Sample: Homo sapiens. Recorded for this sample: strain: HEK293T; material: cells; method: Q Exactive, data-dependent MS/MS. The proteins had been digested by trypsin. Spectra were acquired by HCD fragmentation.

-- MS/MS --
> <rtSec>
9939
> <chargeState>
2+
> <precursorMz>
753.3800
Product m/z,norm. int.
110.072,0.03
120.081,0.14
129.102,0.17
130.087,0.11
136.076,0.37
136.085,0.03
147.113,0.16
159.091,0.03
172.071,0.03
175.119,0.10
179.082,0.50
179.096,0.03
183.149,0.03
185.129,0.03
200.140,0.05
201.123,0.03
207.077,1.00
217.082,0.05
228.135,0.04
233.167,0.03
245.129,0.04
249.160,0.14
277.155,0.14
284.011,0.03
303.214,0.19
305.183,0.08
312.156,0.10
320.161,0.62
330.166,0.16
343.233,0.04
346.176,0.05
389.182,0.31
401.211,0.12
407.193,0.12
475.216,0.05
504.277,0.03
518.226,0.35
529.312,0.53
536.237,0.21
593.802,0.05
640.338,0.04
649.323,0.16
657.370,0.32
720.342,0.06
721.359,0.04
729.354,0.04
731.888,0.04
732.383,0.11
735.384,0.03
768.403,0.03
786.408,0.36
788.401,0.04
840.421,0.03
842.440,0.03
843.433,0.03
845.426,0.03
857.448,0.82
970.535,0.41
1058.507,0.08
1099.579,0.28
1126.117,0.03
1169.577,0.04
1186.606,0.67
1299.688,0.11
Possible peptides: {"(+43.01)-YLSELAEQPERK": "good, 90%"}
Chemical formula: C65H104N18O23
Calculated monoisotopic mass: 1504.7522 Da
Matched intensity: 82%
Backbone bonds with an ion: 10 of 11
From protein: Histone acetyltransferase KAT8 (KAT8, Q9H7Z6)
Protein's organism: Homo sapiens
Ions assigned:
147.113 y1 +K
303.214 y2 +R
529.312 y4 +PE
657.370 y5 +Q
786.408 y6 +E
857.448 y7 +A
970.535 y8 +L
1099.579 y9 +E
1186.606 y10 +S
593.802 y10++
1299.688 y11 +L
207.077 b1 +(+43.01)-Y
320.161 b2 +L
407.193 b3 +S
536.237 b4 +E
649.323 b5 +L
129.102 y1-H2O
130.087 y1-NH3
640.338 y5-NH3
768.403 y6-H2O
840.421 y7-NH3
1169.577 y10-NH3
389.182 b3-H2O
518.226 b4-H2O
179.082 a1
185.129 internal LA
201.123 internal LS
217.082 internal SE
312.156 internal LSE-H2O
330.166 internal LSE
136.076 immonium Y